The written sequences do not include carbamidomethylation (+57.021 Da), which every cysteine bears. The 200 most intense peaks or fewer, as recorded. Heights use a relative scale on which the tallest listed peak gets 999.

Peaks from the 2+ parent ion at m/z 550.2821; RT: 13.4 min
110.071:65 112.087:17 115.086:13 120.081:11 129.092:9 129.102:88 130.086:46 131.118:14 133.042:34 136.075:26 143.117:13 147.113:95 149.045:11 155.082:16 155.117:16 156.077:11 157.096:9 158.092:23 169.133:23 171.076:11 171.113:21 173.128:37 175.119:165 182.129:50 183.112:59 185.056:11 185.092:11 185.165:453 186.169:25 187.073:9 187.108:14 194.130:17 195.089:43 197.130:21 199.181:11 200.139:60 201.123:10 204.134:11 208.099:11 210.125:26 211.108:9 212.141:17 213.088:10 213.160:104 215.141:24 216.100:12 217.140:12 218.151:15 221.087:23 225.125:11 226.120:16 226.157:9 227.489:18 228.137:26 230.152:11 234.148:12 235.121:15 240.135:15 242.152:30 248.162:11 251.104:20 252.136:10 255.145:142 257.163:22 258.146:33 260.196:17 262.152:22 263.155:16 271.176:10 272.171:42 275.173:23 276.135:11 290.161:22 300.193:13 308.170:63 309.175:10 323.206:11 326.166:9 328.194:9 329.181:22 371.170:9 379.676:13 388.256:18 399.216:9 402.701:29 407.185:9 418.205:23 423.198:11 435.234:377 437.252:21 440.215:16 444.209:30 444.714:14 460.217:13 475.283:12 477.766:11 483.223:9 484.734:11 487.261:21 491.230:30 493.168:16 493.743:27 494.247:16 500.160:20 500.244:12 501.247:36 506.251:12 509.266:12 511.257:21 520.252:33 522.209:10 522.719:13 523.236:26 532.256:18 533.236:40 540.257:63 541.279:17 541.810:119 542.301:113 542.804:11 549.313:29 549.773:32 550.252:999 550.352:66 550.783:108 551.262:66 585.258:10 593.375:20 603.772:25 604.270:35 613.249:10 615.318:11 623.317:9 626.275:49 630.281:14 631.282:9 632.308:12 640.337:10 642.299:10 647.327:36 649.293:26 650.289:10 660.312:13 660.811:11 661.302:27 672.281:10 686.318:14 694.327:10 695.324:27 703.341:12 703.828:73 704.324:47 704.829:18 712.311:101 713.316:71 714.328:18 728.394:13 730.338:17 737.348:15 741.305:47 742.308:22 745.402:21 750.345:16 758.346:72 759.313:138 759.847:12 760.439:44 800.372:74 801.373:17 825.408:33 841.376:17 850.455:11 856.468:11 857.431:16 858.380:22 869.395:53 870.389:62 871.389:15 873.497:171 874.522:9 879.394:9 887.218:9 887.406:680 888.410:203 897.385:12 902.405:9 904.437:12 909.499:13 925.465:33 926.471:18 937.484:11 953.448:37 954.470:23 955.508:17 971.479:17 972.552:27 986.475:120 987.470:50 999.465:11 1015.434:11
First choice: LVSSTSDLQK, carrying a sodium ion in place of a proton (+21.982 Da) at an undetermined site (prob. 0.90)
Source protein: Hydroxymethylglutaryl-CoA synthase, mitochondrial (HMGCS2, Q2KIE6); Observed mass: 1098.550 Da
What each peak is: 129.10 (y1-H2O), 130.09 (y1-NH3), 147.11 (y1), 185.17 (a2), 186.17 (a2 isotope), 213.16 (b2), 257.16 (y2-H2O), 258.15 (y2-NH3), 275.17 (y2), 300.19 (b3), 388.26 (y3), 444.21 (y8++), 444.71 (y8++ isotope), 484.73 (y9-H2O++), 493.74 (y9++), 494.25 (y9++ isotope), 541.28 (prec-H2O++), 712.31 (b7), 713.32 (b7 isotope), 800.37 (y7), 801.37 (y7 isotope), 869.40 (y8-H2O), 870.39 (y8-NH3), 871.39 (y8-NH3 isotope), 887.41 (y8), 888.41 (y8 isotope), 925.47 (a9), 926.47 (a9 isotope), 953.45 (b9), 986.48 (y9), 987.47 (y9 isotope)

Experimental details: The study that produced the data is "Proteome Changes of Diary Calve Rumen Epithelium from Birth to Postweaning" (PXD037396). Source organism: Bos taurus. Recorded for this sample: strain: Holstein; material: rumen epithelium. The sample was digested using trypsin. Instrument = Q Exactive HF; fragmentation = HCD.